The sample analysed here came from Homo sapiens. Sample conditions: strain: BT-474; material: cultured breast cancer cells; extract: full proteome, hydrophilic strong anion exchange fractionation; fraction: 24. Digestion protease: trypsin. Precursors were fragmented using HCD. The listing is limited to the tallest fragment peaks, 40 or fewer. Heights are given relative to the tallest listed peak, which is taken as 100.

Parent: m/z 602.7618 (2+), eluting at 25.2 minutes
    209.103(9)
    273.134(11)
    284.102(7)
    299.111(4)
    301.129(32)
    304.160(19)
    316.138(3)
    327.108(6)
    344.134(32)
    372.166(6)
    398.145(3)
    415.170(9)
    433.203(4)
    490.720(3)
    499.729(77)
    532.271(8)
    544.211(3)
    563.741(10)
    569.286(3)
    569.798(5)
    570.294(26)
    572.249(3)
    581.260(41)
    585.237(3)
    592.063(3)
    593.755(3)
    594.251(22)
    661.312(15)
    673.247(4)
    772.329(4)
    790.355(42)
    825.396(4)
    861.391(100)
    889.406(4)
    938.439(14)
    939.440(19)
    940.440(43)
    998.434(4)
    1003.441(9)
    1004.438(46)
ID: [Carbamyl]-YHAEEVEER
Assignment confidence: 99%
Molecular formula: C50H73N15O20
Precursor error: -5.5 ppm
Bonds covered: 7 of 8
Measured neutral mass: 1203.509 Da
Stretches of unproven order: E8-R9
Marked peaks:
209.103 HA internal
304.160 y2
316.138 a2
344.134 b2
415.170 b3
433.203 y3
490.720 y8-H2O++
499.729 y8++
532.271 y4
544.211 b4
593.755 precursor-H2O++
594.251 precursor-NH3++
661.312 y5
772.329 b6
790.355 y6
861.391 y7